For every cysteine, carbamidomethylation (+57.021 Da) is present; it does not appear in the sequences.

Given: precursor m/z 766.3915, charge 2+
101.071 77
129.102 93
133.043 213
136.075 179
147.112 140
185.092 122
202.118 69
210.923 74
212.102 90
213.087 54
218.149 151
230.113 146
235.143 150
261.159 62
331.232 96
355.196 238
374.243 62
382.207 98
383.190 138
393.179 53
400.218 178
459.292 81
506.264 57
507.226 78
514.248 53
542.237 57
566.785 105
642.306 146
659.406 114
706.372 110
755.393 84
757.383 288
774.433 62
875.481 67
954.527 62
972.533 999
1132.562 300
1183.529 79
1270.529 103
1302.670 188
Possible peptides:
1. QTGLCPTDSLQIAK [very high]
Calculated monoisotopic mass: 1530.7712 Da
Precursor mass error: -1.8 ppm
Share of listed intensity explained: 75%
Backbone bonds with an ion: 10 of 13
Source protein: Hematopoietic prostaglandin D synthase-like (LOC116306876, A0A6P8J6B4)
Labelled peaks: 147.112 [y1+] | 218.149 [y2+] | 331.232 [y3+] | 459.292 [y4+] | 659.406 [y6+] | 774.433 [y7+] | 875.481 [y8+] | 972.533 [y9+] | 1132.562 [y10+] | 566.785 [y10++] | 1302.670 [y12+] | 230.113 [b2+] | 400.218 [b4+] | 129.102 [y1-H2O+] | 954.527 [y9-H2O+] | 212.102 [b2-H2O+] | 213.087 [b2-NH3+] | 382.207 [b4-H2O+] | 383.190 [b4-NH3+] | 542.237 [b5-H2O+] | 1183.529 [b11-H2O+] | 101.071 [a1+] | 202.118 [a2+] | 757.383 [precursor-H2O++] | 514.248 [internal PTDSL] | 642.306 [internal PTDSLQ] | 133.043 [immonium C(cam)]

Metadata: The sample was obtained from Actinia fragacea. Recorded for this sample: material: nematocysts; extract: SDT buffer protein extract, trypsin digest. Proteolytic enzyme: trypsin. The measurements were made on Q Exactive HF.